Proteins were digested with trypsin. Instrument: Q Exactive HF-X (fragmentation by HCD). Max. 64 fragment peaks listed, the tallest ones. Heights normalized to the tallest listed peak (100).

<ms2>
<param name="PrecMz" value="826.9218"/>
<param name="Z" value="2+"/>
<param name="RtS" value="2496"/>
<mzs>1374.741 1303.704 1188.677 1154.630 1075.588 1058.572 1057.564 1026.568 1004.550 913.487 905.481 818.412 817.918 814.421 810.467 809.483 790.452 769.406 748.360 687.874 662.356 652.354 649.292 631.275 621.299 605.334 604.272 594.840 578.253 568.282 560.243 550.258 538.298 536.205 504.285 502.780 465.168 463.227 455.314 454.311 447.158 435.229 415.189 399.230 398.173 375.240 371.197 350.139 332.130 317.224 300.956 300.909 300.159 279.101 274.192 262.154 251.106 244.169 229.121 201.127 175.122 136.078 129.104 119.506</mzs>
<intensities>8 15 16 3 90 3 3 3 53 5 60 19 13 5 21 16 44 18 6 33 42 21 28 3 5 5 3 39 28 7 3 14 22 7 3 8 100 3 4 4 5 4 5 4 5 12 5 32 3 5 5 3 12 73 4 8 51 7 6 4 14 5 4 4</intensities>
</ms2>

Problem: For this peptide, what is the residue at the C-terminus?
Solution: It is arginine (R).

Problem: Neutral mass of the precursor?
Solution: 1651.829 Da, the result of (m/z minus 1.00728) times 2.

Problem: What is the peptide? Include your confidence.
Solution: DYADIAVDKGTEISR
Match probability: 99%
Close rivals: none in contention

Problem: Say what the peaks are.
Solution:
136.078 → imm(Y)
175.122 → y1
201.127 → int(IS)
229.121 → int(DI)
251.106 → a2
262.154 → y2
279.101 → b2
300.159 → int(ADI)
332.130 → b3-H2O
350.139 → b3
371.197 → int(ADIA)
375.240 → y3
399.230 → int(DIAV)
447.158 → b4-H2O
463.227 → int(YADI)
465.168 → b4
502.780 → y9²⁺
504.285 → y4
538.298 → y10²⁺
550.258 → a5
560.243 → b5-H2O
578.253 → b5
594.840 → y11²⁺
605.334 → y5
621.299 → a6
631.275 → b6-H2O
649.292 → b6
652.354 → y12²⁺
662.356 → y6
687.874 → y13²⁺
748.360 → b7
769.406 → y14²⁺
790.452 → y7
817.918 → parent-H2O²⁺
818.412 → parent-NH3²⁺
905.481 → y8
1004.550 → y9
1075.588 → y10
1188.677 → y11
1303.704 → y12
1374.741 → y13

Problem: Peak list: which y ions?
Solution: y1, y2, y3, y4, y5, y6, y7, y8, y9, y10, y11, y12, y13 and y14.

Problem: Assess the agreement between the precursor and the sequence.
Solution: The expected m/z is 826.9099, making the error +14.3 ppm.

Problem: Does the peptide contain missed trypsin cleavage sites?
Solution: The peptide has 1, after K9.

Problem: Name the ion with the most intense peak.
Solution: The peak at m/z 465.168 comes from b4, that is, the first 4 residues (DYAD), charge 1+.